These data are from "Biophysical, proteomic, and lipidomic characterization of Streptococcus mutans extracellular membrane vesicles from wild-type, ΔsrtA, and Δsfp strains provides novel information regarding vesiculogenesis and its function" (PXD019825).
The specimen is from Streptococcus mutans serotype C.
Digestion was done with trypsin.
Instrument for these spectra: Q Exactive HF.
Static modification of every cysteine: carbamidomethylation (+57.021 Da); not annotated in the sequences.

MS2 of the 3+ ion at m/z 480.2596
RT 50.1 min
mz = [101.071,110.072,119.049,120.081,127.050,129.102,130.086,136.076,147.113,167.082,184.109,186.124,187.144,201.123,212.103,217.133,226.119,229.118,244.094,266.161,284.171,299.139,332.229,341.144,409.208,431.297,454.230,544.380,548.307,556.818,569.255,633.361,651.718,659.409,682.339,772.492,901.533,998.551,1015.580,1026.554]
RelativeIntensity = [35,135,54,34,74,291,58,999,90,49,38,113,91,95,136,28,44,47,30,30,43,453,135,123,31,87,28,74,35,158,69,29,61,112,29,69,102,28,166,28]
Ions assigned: y1 +K at 147.113, y3 +GK at 332.229, y4 +V at 431.297, y5 +L at 544.380, y6 +D at 659.409, y7 +L at 772.492, y8 +E at 901.533, y9 +N at 1015.580, y10++ +P at 556.818, y1-H2O at 129.102, y1-NH3 at 130.086, y9-NH3 at 998.551, y10-NH3++ at 548.307, a2 at 299.139, PN-CO internal at 184.109, GK internal at 186.124, LD-CO internal at 201.123, PN internal at 212.103, LD internal at 229.118, NE internal at 244.094, PNE internal at 341.144, PNEL internal at 454.230, PNELD internal at 569.255, PNELDL internal at 682.339, immonium Y at 136.076
Proposed peptide: YYPNELDLVGKK [very strong, 99%]
PTMs: none; Chemical formula: C67H103N15O20; Calculated monoisotopic mass: 1437.7504 Da; Matched intensity: 82%; From protein: Methionine--tRNA ligase (metG, A0AAX1K2M5); Protein's organism: Streptococcus mutans; Order taken from the database: G10-K11